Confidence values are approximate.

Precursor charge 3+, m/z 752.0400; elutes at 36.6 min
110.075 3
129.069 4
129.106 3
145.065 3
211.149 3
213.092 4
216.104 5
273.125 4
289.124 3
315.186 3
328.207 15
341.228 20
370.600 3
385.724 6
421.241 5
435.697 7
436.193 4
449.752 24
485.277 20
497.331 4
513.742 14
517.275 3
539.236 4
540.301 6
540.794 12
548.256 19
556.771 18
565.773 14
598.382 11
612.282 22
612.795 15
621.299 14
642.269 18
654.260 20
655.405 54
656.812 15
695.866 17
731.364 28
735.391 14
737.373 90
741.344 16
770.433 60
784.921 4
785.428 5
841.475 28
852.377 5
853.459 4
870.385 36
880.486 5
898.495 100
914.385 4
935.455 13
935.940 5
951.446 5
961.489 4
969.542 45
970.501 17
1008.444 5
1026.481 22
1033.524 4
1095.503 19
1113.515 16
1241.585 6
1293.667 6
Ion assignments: nothing assigned
ID: unknown

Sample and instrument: The sample originates from Homo sapiens. Proteolytic enzyme: trypsin. The fragments were produced by HCD.